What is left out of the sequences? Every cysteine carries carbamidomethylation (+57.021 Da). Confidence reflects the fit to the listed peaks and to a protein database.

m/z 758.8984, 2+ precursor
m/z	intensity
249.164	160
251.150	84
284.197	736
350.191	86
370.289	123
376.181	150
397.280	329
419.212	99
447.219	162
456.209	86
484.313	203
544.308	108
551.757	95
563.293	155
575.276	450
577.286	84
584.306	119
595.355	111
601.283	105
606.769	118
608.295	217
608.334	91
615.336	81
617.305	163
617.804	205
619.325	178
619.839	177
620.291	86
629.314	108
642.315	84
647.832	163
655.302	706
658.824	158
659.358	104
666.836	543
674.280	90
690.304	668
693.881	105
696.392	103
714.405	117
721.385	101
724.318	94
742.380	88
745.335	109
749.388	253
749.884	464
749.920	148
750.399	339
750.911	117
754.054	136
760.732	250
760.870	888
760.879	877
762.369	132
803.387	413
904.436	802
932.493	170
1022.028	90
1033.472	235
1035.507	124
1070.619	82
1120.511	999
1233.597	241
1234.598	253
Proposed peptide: AIVLSETLDQANDK
ID confidence: 0.99
Mass error: +2.8 ppm
Backbone bonds with an ion: 10 of 13
Precursor neutral mass: 1515.782 Da
Order not shown by the fragments: A1-I2, N12-K14
Assignments:
249.164	160	?
251.150	84	?
284.197	736	b3
350.191	86	?
370.289	123	?
376.181	150	y3
397.280	329	b4
419.212	99	?
447.219	162	y4
456.209	86	?
484.313	203	b5
544.308	108	?
551.757	95	y10-H2O 2+
563.293	155	?
575.276	450	y5
577.286	84	?
584.306	119	?
595.355	111	?
601.283	105	?
606.769	118	?
608.295	217	y11-H2O 2+
608.334	91	?
615.336	81	?
617.305	163	y11 2+
617.804	205	y11 2+ isotope
619.325	178	?
619.839	177	?
620.291	86	?
629.314	108	?
642.315	84	?
647.832	163	?
655.302	706	?
658.824	158	?
659.358	104	?
666.836	543	y12 2+
674.280	90	?
690.304	668	y6
693.881	105	?
696.392	103	b7-H2O
714.405	117	b7
721.385	101	?
724.318	94	?
742.380	88	?
745.335	109	?
749.388	253	?
749.884	464	prec-H2O 2+
749.920	148	?
750.399	339	?
750.911	117	?
754.054	136	?
760.732	250	?
760.870	888	?
760.879	877	?
762.369	132	?
803.387	413	y7
904.436	802	y8
932.493	170	?
1022.028	90	?
1033.472	235	y9
1035.507	124	?
1070.619	82	?
1120.511	999	y10
1233.597	241	y11
1234.598	253	y11 isotope

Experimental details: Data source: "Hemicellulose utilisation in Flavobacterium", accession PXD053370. The origin of the sample is Flavobacterium sp. F52. Sample conditions: material: whole cells; medium: minimal A medium with glucose. The protein sample was treated with trypsin for digestion. Acquisition was done on Orbitrap Fusion.